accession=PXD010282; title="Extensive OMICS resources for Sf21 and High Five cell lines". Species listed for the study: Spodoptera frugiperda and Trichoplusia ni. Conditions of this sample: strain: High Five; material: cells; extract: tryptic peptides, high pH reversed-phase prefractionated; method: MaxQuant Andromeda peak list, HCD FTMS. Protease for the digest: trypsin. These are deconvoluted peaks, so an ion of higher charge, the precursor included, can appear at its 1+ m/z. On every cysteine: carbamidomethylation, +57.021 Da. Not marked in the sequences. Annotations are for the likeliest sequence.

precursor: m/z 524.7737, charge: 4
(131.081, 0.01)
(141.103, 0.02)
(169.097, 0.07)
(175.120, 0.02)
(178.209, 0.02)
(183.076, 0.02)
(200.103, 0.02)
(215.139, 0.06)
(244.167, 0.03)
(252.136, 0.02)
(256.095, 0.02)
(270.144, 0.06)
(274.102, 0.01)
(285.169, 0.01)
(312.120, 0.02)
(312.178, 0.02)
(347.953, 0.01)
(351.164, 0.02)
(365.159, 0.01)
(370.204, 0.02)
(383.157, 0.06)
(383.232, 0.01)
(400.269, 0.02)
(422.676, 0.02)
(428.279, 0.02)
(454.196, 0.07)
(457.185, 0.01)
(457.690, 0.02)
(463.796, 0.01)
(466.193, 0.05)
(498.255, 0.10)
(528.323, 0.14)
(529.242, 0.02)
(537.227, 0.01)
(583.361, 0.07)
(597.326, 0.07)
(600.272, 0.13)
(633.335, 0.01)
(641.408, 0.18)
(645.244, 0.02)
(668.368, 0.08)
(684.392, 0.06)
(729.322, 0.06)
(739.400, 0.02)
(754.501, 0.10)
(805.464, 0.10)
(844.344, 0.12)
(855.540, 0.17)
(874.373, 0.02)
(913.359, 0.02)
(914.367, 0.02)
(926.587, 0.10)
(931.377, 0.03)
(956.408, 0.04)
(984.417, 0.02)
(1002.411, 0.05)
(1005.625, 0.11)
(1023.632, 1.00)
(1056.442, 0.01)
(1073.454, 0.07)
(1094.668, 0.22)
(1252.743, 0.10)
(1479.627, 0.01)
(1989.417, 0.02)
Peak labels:
- 244.17: y2 +PK
- 400.27: y3 +R
- 528.32: y4 +Q
- 641.41: y5 +L
- 754.50: y6 +L
- 855.54: y7 +T
- 428.28: y7++
- 926.59: y8 +A
- 463.80: y8++
- 1023.63: y9 +P
- 1094.67: y10 +A
- 583.36: y11++ +A
- 1252.74: y12 +S
- 684.39: y13++ +D
- 200.10: b2 +AQ
- 600.27: b5 +RED
- 729.32: b6 +E
- 365.16: b6++
- 844.34: b7 +D
- 422.68: b7++
- 931.38: b8 +S
- 466.19: b8++
- 1002.41: b9 +A
- 1073.45: b10 +A
- 537.23: b10++
- 1005.63: y9-H2O
- 183.08: b2-NH3
- 913.36: b8-H2O
- 914.37: b8-NH3
- 457.19: b8-H2O++
- 984.42: b9-H2O
- 1056.44: b10-NH3
- 141.10: int. AP-CO
- 169.10: int. AP
- 215.14: int. TL
- 252.14: int. PAT-H2O
- 256.10: int. DSA-H2O
- 270.14: int. PAT
- 274.10: int. DSA
- 285.17: int. QR
- 383.23: int. PATL
- 529.24: int. QRED
- 457.69: b8-H2O++ M+1
Ranking:
* AQREDEDSAAPATLLQRPK (very high)
Chemical formula: C87H146N28O32; Error: -0.0 ppm; Bond coverage: 14 of 18; Species: Trichoplusia ni; Precursor neutral mass: 2095.066 Da